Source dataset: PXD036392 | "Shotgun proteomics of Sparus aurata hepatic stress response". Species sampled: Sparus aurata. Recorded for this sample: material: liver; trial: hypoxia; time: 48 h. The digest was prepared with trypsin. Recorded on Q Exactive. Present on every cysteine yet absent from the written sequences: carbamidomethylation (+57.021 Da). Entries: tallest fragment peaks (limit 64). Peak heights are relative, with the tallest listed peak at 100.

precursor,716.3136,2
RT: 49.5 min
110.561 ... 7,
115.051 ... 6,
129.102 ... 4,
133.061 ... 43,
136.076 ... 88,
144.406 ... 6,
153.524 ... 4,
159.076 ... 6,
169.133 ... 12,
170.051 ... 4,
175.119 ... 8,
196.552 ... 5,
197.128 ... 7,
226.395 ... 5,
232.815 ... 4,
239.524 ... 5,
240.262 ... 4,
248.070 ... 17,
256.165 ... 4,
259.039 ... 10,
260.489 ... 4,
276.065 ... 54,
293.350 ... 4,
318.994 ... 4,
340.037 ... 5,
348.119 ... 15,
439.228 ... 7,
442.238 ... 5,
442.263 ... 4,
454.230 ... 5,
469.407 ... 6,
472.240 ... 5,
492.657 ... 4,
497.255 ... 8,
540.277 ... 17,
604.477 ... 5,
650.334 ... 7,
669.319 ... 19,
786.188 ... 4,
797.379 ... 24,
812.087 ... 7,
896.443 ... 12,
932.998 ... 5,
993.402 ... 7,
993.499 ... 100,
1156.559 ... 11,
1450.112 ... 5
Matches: {"DCYPVQETYTR": "99%"}
PTMs: only the fixed ones
Elemental formula: C61H90N16O22S
Monoisotopic mass: 1430.6136 Da
Precursor error: -0.7 ppm
Share of listed intensity explained: 66%
Bond coverage: 8 of 10
Order not fixed by the main ion series: D1-C2, Y9-T10
Explained peaks:
110.561 ... 7 ?,
115.051 ... 6 ?,
129.102 ... 4 ?,
133.061 ... 43 ?,
136.076 ... 88 imm. Y,
144.406 ... 6 ?,
153.524 ... 4 ?,
159.076 ... 6 ?,
169.133 ... 12 internal-PV-CO,
170.051 ... 4 ?,
175.119 ... 8 y1+,
196.552 ... 5 ?,
197.128 ... 7 internal-PV,
226.395 ... 5 ?,
232.815 ... 4 ?,
239.524 ... 5 ?,
240.262 ... 4 ?,
248.070 ... 17 a2+,
256.165 ... 4 ?,
259.039 ... 10 ?,
260.489 ... 4 ?,
276.065 ... 54 b2+,
293.350 ... 4 ?,
318.994 ... 4 ?,
340.037 ... 5 ?,
348.119 ... 15 ?,
439.228 ... 7 y3+,
442.238 ... 5 ?,
442.263 ... 4 ?,
454.230 ... 5 internal-PVQE,
469.407 ... 6 ?,
472.240 ... 5 ?,
492.657 ... 4 ?,
497.255 ... 8 y8++,
540.277 ... 17 y4+,
604.477 ... 5 ?,
650.334 ... 7 ?,
669.319 ... 19 y5+,
786.188 ... 4 ?,
797.379 ... 24 y6+,
812.087 ... 7 ?,
896.443 ... 12 y7+,
932.998 ... 5 ?,
993.402 ... 7 b8+,
993.499 ... 100 y8+,
1156.559 ... 11 y9+,
1450.112 ... 5 ?